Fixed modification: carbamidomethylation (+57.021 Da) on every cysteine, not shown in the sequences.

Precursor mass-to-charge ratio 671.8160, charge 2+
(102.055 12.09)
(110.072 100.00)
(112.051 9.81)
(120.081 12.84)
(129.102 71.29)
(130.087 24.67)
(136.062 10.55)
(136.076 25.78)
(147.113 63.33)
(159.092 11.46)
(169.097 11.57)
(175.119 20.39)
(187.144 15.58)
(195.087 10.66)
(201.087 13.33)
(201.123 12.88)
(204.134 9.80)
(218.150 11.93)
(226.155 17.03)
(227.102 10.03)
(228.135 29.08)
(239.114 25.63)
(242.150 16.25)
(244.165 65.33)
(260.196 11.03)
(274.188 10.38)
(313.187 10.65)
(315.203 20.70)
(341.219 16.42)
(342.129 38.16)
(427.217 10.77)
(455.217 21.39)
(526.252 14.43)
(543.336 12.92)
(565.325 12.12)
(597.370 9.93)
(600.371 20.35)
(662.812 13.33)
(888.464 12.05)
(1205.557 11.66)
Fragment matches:
| m/z | ion |
|---|---|
| 147.113 | y1 +K |
| 244.165 | y2 +P |
| 315.203 | y3 +A |
| 1205.557 | y10 |
| 239.114 | b2 +HT |
| 129.102 | y1-H2O |
| 130.087 | y1-NH3 |
| 226.155 | y2-H2O |
| 662.812 | parent-H2O++ |
| 110.072 | immonium H |
| 159.092 | immonium W |
Call: HTCTLNWDAPK
ID confidence: very strong
Mods: only the fixed ones
Precursor error: +2.9 ppm
Bond coverage: 5 of 10
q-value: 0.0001
Protein: Twitchin (unc-22, Q23551)
Residues: 4550-4560
Organism: Caenorhabditis elegans
Stretches of unproven order: C3-D8

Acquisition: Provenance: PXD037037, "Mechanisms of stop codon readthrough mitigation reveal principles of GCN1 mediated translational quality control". The study covers Caenorhabditis elegans and Homo sapiens. The peptides come from proteins digested with trypsin. Spectra from Q Exactive HF, fragmentation method HCD.